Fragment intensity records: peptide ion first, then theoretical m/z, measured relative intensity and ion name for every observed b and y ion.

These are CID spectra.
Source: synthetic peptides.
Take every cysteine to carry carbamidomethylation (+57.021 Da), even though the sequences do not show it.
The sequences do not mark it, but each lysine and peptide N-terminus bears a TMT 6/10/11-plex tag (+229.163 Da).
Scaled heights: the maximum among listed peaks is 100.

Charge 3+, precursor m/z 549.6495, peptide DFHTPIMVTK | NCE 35
315.17 7 b3++
345.20 16 b1
354.22 1 y4++
365.69 27 b4++
376.28 38 y1
414.22 3 b5++
459.29 91 y6++
470.76 78 b6++
477.32 100 y2
492.27 4 b2
509.81 8 y7++
536.28 28 b7++
576.39 94 y3
585.81 35 b8++
629.32 17 b3
636.34 7 b9++
651.88 6 y9++
707.43 80 y4
730.37 62 b4
820.52 13 y5
917.57 14 y6
940.51 1 b6

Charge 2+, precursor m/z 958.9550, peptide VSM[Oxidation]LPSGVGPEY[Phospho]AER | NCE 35
329.24 13 b1
375.20 3 y3
416.27 14 b2
500.71 3 y8++
529.22 1 y9++
563.31 23 b3
618.23 16 y4
621.26 2 y11++
676.39 40 b4
677.81 10 y12++
773.44 3 b5
794.84 2 y14++
844.32 16 y6
860.47 13 b6
901.35 100 y7
1000.41 9 y8
1016.56 43 b8
1057.44 23 y9
1073.59 13 b9
1144.47 15 y10
1241.52 96 y11
1299.68 10 b11
1354.60 11 y12
1501.64 4 y13
1542.71 3 b12
1588.67 12 y14
1613.75 1 b13
1742.79 10 b14

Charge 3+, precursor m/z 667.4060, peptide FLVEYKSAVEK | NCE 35
376.28 35 y1
377.24 37 b1
490.32 33 b2
505.32 30 y2
560.36 18 y6++
589.39 25 b3
604.39 27 y3
619.88 59 b6++
641.89 64 y7++
675.42 15 y4
698.92 46 b8++
706.41 44 y8++
718.43 38 b4
748.45 42 b9++
755.95 56 y9++
762.46 39 y5
812.97 100 b10++
881.50 9 b5
1119.71 4 y6
1238.75 2 b6
1282.78 2 y7
1396.82 1 b8
1411.82 1 y8

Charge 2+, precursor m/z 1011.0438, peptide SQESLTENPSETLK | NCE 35
317.20 8 b1
376.28 48 y1
445.26 8 b2
489.36 14 y2
574.30 26 b3
590.41 26 y3
661.34 45 b4
680.88 3 y10++
719.45 12 y4
724.40 2 y11++
774.42 32 b5
788.92 9 y12++
806.48 14 y5
875.47 34 b6
903.53 100 y6
1017.58 17 y7
1118.55 71 b8
1146.62 26 y8
1215.61 3 b9
1247.67 35 y9
1302.64 6 b10
1360.75 35 y10
1431.68 20 b11
1447.78 20 y11
1532.73 9 b12
1576.83 5 y12
1645.81 14 b13
1704.89 8 y13

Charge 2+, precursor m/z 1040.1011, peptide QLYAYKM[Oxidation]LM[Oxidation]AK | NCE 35
358.23 63 b1
376.28 99 y1
427.74 1 y5++
447.31 69 y2
471.31 59 b2
594.35 44 y3
606.37 33 y6++
634.38 100 b3
686.89 3 b7++
687.90 20 y7++
705.41 83 b4
707.43 13 y4
723.42 16 y8++
743.43 20 b8++
804.95 35 y9++
816.95 28 b9++
852.47 43 b10++
854.47 59 y5
861.49 68 y10++
868.48 63 b5
1211.73 35 y6
1225.73 94 b6
1372.77 21 b7
1374.79 48 y7
1445.83 54 y8
1485.85 34 b8
1608.89 45 y9
1632.89 17 b9
1703.93 65 b10
1721.97 52 y10